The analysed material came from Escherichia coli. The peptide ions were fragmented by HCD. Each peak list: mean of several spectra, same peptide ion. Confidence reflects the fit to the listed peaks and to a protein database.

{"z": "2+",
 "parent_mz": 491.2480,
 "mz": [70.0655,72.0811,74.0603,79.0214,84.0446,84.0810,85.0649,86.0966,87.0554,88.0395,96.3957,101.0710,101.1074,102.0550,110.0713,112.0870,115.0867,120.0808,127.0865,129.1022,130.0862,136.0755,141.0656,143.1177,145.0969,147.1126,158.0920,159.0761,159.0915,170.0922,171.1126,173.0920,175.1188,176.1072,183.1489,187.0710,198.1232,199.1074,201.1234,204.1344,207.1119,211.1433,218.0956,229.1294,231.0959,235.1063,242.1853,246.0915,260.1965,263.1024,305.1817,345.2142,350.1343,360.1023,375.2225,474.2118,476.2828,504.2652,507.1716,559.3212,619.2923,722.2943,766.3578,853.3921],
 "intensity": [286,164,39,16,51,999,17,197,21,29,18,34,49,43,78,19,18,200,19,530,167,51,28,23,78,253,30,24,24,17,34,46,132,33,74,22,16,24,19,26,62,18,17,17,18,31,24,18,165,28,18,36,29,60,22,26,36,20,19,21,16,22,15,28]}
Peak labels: y1 +K = 147.1126 | y2 +L = 260.1965 | y3 +D = 375.2225 | y4 +E = 504.2652 | y5 +D = 619.2923 | y6 +F = 766.3578 | y7 +S = 853.3921 | b6 = 722.2943 | y1-H2O = 129.1022 | y1-NH3 = 130.0862 | y2-H2O = 242.1853 | b2-H2O = 198.1232 | b2-NH3 = 199.1074 | a1 = 101.1074 | int. SFD = 350.1343 | int. DED = 360.1023 | int. FDED = 507.1716 | Imm-E-H2O = 84.0446 | Imm-K-NH3 = 84.0810 | Imm-L/I = 86.0966 | Imm-D = 88.0395 | Imm-E = 102.0550 | Imm-F = 120.0808
Proposed sequence: KSFDEDLK
Conf.: 99%
Modified residues: none
Molecular formula: C43H68N10O16
Cleavages seen: 7 of 7
From protein: Probable diguanylate cyclase DgcI (dgcI, P75801)
Residues: 307-314
Residues whose order the peaks leave open: none